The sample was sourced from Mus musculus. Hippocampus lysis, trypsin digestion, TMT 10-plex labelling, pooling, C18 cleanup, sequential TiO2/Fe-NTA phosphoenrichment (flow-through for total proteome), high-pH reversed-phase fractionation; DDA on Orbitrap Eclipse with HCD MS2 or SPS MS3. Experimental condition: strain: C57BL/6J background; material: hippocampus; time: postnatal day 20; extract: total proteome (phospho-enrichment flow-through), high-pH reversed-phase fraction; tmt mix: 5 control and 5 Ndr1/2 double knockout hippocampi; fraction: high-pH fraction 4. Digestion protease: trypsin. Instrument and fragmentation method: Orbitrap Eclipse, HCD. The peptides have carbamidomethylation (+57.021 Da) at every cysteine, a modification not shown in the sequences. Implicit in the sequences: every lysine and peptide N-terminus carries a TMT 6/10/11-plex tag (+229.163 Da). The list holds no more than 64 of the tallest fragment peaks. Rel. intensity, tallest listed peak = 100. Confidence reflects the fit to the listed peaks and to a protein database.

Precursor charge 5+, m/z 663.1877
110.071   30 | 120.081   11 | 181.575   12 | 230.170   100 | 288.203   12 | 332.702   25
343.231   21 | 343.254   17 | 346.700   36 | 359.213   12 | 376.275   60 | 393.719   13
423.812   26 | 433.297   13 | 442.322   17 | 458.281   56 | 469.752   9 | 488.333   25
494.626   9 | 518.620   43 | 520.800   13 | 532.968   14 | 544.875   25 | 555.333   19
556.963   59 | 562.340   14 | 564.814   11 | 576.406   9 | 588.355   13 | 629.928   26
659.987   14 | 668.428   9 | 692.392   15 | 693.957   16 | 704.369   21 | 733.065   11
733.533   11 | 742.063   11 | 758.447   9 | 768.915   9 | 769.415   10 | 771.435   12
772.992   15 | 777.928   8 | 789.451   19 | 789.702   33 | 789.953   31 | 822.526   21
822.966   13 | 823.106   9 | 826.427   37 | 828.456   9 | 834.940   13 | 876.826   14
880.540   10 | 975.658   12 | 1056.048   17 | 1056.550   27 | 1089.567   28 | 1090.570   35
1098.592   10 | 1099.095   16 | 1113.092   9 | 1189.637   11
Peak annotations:
230.170,cleaved tag
343.231,b4++
343.254,b1
376.275,y1
423.812,y3++
442.322,b2
488.333,y4++
518.620,b11+++
520.800,b7++
544.875,y5++
556.963,b12+++
629.928,y7++
668.428,b4-NH3
693.957,y9++
704.369,b18+++
733.533,y2
742.063,b19+++
768.915,b11-NH3++
769.415,b11-NH3++ M+1
772.992,y11++
822.526,y12++
826.427,b12-NH3++
834.940,b12++
975.658,y4
1056.048,b18++
1056.550,b18++ M+1
Top hit: IVSRPEELREDDVGTGAGLLEIKK - near certain, 99%
Calculated mass: 3310.9069 Da
From protein: T-complex protein 1 subunit gamma (Cct3, P80318)
Species: Mus musculus
Precursor neutral mass: 3310.902 Da
Order not fixed by the main ion series: S3-R4, P5-E7, L8-D11, G14-T15, G16-A17